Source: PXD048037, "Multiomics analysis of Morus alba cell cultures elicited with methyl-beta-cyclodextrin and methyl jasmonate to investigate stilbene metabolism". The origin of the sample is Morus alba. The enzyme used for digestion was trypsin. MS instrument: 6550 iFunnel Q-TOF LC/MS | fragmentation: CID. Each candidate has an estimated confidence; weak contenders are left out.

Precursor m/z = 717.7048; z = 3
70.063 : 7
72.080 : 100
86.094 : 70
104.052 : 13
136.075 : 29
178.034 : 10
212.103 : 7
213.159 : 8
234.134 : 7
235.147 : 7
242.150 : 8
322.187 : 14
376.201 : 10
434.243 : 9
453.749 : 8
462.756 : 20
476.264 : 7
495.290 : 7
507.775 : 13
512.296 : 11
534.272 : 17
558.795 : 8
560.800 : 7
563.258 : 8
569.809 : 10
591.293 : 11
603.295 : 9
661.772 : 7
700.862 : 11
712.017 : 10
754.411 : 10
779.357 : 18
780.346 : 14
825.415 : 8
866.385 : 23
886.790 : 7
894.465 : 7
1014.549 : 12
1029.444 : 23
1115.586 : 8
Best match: IQSLTPNIGVVYSGMGPDFR (prob. 0.90)
Modified residues: none | Elemental formula: C96H151N25O29S | Error: +4.4 ppm | Share of listed intensity explained: 60% | Bonds covered: 8 of 19 | Source protein: Proteasome subunit alpha type (L484_009634, W9R4F2) | Location: 65-84 | Order not shown by the fragments: I1-Q2, S3-N7, I8-V11, G14-M15, P17-D18, F19-R20
Marked peaks:
m/z 72.080: imm V
m/z 86.094: imm L/I
m/z 136.075: imm Y
m/z 1029.444: y9+
m/z 866.385: y8+
m/z 779.357: y7+
m/z 534.272: y4+
m/z 322.187: y2+
m/z 104.052: imm M
m/z 591.293: y5+
m/z 754.411: b7+
m/z 712.017: precursor-NH3+++
m/z 242.150: b2+
m/z 212.103: internal-PN
m/z 70.063: imm P